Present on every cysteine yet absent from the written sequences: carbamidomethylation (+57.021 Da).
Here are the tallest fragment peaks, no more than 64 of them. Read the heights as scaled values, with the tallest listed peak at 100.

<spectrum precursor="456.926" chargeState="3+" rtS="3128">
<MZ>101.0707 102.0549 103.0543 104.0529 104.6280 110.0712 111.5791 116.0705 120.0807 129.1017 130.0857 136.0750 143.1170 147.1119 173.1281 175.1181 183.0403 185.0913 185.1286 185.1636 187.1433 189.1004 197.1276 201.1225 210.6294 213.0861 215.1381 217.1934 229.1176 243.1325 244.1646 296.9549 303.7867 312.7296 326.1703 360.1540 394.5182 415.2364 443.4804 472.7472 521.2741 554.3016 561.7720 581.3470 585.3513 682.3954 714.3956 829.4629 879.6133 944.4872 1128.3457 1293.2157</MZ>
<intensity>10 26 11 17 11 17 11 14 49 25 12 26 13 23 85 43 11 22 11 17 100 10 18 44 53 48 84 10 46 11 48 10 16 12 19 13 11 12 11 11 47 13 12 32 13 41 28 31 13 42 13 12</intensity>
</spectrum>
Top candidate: TLIPDFTGHIVR (99%)
Modifications: none
Theoretical neutral mass: 1367.7561 Da
Protein match: Uncharacterized protein LOC116298347 (LOC116298347, A0A6P8I421)
Residues: 101-112
Observed mass: 1367.756 Da
Specificity: one end was not made by the enzyme
Order not fixed by the main ion series: T1-L2, G8-V11
What each peak is: 110.0712 [imm H]; 120.0807 [imm F]; 175.1181 [y_1]; 187.1433 [a_2]; 197.1276 [b_2-18]; 215.1381 [b_2]; 326.1703 [internal-IPD]; 360.1540 [internal-PDF]; 415.2364 [y_7^2]; 472.7472 [y_8^2]; 521.2741 [y_9^2]; 581.3470 [y_5]; 682.3954 [y_6]; 829.4629 [y_7]; 944.4872 [y_8]

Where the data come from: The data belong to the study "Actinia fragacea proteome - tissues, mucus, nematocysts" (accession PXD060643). The sample was obtained from Actinia fragacea. The sample: extract: SDT buffer protein extract, trypsin digest. Digestion was done with trypsin. Instrument = Q Exactive HF; fragmentation = HCD.